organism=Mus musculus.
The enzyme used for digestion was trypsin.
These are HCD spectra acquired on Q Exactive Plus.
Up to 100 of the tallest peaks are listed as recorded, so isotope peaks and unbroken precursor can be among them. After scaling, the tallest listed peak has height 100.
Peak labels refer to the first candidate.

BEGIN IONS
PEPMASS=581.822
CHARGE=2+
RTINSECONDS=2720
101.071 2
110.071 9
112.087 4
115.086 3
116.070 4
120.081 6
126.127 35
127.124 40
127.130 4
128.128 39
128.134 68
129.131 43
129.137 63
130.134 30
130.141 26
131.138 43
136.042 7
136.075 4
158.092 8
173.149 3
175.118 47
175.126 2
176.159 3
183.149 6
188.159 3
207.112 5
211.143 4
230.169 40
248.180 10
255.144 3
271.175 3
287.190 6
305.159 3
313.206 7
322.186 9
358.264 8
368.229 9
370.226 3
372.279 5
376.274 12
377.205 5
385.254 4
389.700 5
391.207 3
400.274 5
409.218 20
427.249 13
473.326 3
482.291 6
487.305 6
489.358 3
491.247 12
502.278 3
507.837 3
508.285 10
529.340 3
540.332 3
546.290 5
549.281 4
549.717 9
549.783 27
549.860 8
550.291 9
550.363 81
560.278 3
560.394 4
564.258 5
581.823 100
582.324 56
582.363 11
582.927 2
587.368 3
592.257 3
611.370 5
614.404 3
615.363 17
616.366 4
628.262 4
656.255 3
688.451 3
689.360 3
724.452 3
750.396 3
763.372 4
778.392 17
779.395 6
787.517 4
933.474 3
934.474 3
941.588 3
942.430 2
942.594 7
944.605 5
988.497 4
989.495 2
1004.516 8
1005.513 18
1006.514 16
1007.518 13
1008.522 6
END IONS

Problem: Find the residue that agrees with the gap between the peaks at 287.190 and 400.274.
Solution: A residue mass of 113.084, that of leucine or isoleucine (L/I), matches the observed gap of 113.084.

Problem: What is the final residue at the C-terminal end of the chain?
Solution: Arginine [R].

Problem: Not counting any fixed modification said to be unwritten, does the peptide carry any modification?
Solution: Yes. Modification entry: a TMT 6/10/11-plex tag on the N-terminus and dioxidation on M5.

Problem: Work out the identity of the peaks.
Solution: 175.118 -> y1; 385.254 -> y3; 763.372 -> y6; 287.190 -> b1; 400.274 -> b2; 487.305 -> b3; 615.363 -> b4; 778.392 -> b5; 158.092 -> y1-NH3; 271.175 -> y2-NH3; 368.229 -> y3-NH3; 372.279 -> a2; 587.368 -> a4; 750.396 -> a5; 581.823 -> parent++; 101.071 -> imm Q; 112.087 -> imm R-NH3; 230.169 -> whole tag; 126.127 -> reporter; 127.124 -> reporter; 127.130 -> reporter; 128.128 -> reporter; 128.134 -> reporter; 129.131 -> reporter; 129.137 -> reporter; 130.134 -> reporter; 130.141 -> reporter; 131.138 -> reporter; 582.324 -> parent++ isotope; 616.366 -> b4 isotope; 779.395 -> b5 isotope

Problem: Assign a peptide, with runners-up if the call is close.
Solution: (+229.16)-GISQM(+31.99)PLR 0.90

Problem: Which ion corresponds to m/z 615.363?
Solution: The peak at m/z 615.363 comes from b4, that is, the first 4 residues (GISQ), charge 1+.

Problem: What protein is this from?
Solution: Bifunctional purine biosynthesis protein ATIC (Atic, Q9CWJ9), residues 200 to 207.

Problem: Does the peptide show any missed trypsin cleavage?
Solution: Missed cleavages: none.